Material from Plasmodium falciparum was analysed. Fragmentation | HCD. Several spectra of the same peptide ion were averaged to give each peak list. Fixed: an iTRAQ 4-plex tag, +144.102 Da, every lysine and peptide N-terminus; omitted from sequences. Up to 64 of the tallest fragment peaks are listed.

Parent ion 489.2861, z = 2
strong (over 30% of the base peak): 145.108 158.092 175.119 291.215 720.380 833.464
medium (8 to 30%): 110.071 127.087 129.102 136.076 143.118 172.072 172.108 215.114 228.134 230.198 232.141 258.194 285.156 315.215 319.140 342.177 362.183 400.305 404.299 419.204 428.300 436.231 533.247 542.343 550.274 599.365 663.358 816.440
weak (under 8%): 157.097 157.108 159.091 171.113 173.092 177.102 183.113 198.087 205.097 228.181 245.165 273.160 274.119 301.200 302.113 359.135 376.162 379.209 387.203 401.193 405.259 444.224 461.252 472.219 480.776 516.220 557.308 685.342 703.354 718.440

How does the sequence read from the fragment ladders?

For the precursor at m/z 489.2861 in charge state 2+, the neutral mass is 976.558 Da.

y ions in order from the C-terminus, measured from water plus a proton (19.018):
y1 175.119: +156.101 = R
y2 232.141: +57.022 = G
y3 379.209: +147.068 = F
y4 436.231: +57.022 = G
y5 550.274: +114.043 = N
y6 663.358: +113.084 = L/I
y7 720.380: +57.022 = G
Gap from the last y ion to MH+: 257.18 = L/I with the terminal +144.10

Beginning at a proton (1.007), read the b ions from the N-terminus:
b1 258.194: +257.187 = L/I with the terminal +144.10
b2 315.215: +57.021 = G
b3 428.300: +113.085 = L/I
b4 542.343: +114.043 = N
b5 599.365: +57.022 = G
Gap from the last b ion to MH+ - H2O: 360.19 = a stretch that the mass alone does not identify

The sequence assigned to this spectrum is LGINGFGR, and its computed mass is 976.558 Da. The masses do not tell L from I, so that choice is not read from the ladders.

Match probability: 99%
What each peak is:
- 143.118: GI-CO internal
- 145.108: tag ion
- 157.108: y1-H2O
- 158.092: y1-NH3
- 171.113: GI internal
- 172.072: NG internal
- 175.119: y1
- 177.102: GF-CO internal
- 205.097: GF internal
- 215.114: y2-NH3
- 228.134: IN internal
- 230.198: a1
- 232.141: y2
- 258.194: b1
- 285.156: GIN internal
- 315.215: b2
- 319.140: NGF internal
- 342.177: GING internal
- 362.183: y3-NH3
- 376.162: NGFG internal
- 379.209: y3
- 400.305: a3
- 419.204: y4-NH3
- 428.300: b3
- 436.231: y4
- 480.776: prec-NH3²⁺
- 533.247: y5-NH3
- 542.343: b4
- 550.274: y5
- 599.365: b5
- 663.358: y6
- 703.354: y7-NH3
- 720.380: y7